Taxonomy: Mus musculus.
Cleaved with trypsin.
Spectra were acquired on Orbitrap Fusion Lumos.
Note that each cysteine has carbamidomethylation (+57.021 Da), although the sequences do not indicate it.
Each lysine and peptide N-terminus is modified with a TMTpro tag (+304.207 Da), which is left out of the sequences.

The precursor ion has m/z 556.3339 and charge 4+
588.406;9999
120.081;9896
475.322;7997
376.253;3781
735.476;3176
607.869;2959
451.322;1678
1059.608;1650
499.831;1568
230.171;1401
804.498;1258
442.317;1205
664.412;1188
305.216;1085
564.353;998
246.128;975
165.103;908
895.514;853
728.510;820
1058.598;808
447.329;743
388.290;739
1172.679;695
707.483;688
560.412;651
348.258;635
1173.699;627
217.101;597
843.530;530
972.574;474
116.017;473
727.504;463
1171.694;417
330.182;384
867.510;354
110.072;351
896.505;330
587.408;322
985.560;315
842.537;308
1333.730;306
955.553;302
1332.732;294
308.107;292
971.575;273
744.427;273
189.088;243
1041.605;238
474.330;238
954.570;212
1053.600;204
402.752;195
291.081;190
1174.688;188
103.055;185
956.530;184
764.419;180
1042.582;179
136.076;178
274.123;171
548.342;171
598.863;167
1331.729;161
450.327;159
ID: AVLFCLSEDKK, 99%
Molecular formula: C82[13C]21H171N17[15N]6O27S
Calculated mass: 2221.2962 Da
Protein: Cofilin-1 (Cfl1, P18760)
Taxon: Mus musculus
Precursor neutral mass: 2221.306 Da
Fragment matches: 451.322: y1 | 442.317: y2^2+ | 499.831: y3^2+ | 564.353: y4^2+ | 607.869: y5^2+ | 664.412: y6^2+ | 744.427: y7^2+ | 376.253: b1 | 475.322: b2 | 588.406: b3 | 735.476: b4 | 895.514: b5 | 598.863: y5-18^2+ | 348.258: a1 | 447.329: a2 | 560.412: a3 | 707.483: a4 | 867.510: a5 | 246.128: CL-28 internal | 274.123: CL internal | 308.107: FC internal | 548.342: DK internal | 764.419: SEDK internal | 120.081: immonium F | 305.216: tag ion